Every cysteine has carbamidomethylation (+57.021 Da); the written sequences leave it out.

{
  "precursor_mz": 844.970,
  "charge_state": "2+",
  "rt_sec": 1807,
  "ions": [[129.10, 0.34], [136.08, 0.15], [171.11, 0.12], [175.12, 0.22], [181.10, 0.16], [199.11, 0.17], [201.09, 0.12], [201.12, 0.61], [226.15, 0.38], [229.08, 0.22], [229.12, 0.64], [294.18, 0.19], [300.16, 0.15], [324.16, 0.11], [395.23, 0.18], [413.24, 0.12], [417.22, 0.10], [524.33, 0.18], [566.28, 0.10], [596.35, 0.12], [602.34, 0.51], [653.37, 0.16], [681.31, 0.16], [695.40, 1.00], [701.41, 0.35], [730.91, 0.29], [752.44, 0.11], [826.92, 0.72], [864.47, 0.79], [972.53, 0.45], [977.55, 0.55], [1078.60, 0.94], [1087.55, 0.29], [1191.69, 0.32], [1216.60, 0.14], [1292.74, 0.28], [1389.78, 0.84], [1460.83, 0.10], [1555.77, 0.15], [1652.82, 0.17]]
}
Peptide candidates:
- DIAPTLTLYVGKNQR: near certain, 99%
Theoretical neutral mass: 1687.9257 Da
Explained intensity: 65%
Backbone bonds with an ion: 10 of 14
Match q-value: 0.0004
Fragment ions:
- y1+, 175.12
- y3+, 417.22
- y5+, 602.34
- y6+, 701.41
- y7+, 864.47
- y8+, 977.55
- y9+, 1078.60
- y10+, 1191.69
- y10++, 596.35
- y12+, 1389.78
- y12++, 695.40
- y13+, 1460.83
- y13++, 730.91
- b2+, 229.12
- b3+, 300.16
- a2+, 201.12
- internal PT-CO, 171.11
- internal PT-H2O, 181.10
- internal PT, 199.11
- internal PTLT, 413.24
- immonium Y, 136.08

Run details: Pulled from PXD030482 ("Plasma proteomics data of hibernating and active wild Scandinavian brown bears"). The sample was sourced from Ursus arctos arctos. Experimental condition: material: blood plasma (EDTA); extract: 50K MWCO filter permeate. The protease used was trypsin. Spectra were acquired by HCD fragmentation; the instrument was Q Exactive HF.